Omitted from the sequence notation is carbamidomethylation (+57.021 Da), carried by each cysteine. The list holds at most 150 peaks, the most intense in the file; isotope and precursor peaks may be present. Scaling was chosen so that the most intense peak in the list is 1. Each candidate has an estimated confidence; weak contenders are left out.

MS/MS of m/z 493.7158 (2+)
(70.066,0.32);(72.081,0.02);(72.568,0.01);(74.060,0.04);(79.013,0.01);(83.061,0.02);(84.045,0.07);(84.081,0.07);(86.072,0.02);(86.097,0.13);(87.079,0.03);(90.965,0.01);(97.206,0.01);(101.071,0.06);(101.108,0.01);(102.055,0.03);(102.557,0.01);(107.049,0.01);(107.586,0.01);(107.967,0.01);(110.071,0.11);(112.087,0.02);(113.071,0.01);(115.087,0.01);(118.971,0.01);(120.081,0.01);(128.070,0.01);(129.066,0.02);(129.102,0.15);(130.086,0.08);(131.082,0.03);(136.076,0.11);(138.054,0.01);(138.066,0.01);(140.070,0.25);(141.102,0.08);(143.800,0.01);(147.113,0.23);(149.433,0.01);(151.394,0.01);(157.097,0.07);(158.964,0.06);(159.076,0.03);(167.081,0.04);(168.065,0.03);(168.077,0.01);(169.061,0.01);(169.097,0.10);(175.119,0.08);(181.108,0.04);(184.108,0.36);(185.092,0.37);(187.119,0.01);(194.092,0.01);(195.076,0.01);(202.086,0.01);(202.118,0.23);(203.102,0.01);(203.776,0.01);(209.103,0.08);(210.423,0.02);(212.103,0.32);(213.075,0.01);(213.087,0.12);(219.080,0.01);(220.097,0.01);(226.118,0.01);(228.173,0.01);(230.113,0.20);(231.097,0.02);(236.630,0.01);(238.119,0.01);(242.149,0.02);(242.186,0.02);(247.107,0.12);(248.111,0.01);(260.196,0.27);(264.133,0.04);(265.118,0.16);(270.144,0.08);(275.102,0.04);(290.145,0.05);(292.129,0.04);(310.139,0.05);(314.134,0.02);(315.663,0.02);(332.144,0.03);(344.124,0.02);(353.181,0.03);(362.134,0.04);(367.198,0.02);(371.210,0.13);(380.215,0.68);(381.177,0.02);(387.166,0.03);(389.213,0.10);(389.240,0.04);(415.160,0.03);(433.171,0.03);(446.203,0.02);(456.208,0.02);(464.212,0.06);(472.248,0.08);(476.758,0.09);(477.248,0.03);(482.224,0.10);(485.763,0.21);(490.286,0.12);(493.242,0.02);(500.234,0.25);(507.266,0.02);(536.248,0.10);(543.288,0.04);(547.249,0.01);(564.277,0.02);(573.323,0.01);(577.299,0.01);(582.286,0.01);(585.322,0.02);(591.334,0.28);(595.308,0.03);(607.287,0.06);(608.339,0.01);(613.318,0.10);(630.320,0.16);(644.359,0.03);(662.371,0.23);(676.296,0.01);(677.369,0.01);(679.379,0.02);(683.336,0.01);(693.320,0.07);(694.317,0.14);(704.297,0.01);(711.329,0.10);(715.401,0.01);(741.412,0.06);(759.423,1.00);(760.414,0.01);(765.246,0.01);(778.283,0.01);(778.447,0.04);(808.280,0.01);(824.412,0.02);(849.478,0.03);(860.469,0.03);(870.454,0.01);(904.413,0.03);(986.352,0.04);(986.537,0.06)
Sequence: EYSAM[Oxidation]VDR [highly likely]
Formula: C40H63N11O16S
Precursor mass error: -0.5 ppm
Share of listed intensity explained: 13%
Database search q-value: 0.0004
Source protein: Uncharacterized protein (NCAV_1031, A0A2K5ARD4)
Residues: 115-122
Species: Candidatus Nitrosocaldus
Neutral mass: 985.417 Da
Peaks accounted for: 72.081 [immonium V]; 84.045 [immonium E-H2O]; 102.055 [a1]; 112.087 [immonium R-NH3]; 136.076 [immonium Y]; 175.119 [y1]; 265.118 [a2]; 275.102 [b2-H2O]; 290.145 [y2]; 362.134 [b3-H2O]; 389.213 [y3]; 433.171 [b4-H2O]; 472.248 [y4-CH4SO]; 536.248 [y4]; 543.288 [y5-CH4SO]; 607.287 [y5]; 630.320 [y6-CH4SO]; 694.317 [y6]

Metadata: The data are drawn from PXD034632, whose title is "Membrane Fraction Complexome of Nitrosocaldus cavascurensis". Taxon: Candidatus Nitrosocaldus cavascurensis. The study investigates the subunit composition of the archaeal ammonia monooxygenase (AMO) complex using blue-native PAGE complexome profiling of membrane protein complexes. This dataset covers the thermophilic ammonia-oxidizing archaeon Nitrosocaldus cavascurensis, grown as a bioreactor batch culture; selected gel bands from one membrane preparation were analysed by mass spectrometry. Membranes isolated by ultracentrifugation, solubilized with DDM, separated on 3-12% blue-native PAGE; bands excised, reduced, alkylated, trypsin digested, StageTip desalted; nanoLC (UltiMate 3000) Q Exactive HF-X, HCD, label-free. Sample conditions: material: cell membrane fraction; medium: freshwater medium with 1 mM ammonium chloride and 1 mM pyruvate; setting: bioreactor batch culture at 68 °C, pH 7.0; extract: n-dodecyl-beta-D-maltoside solubilized membrane proteins, blue-native PAGE gel bands. Proteolytic enzyme: trypsin. Note that fragments of known charge are reported as if singly charged.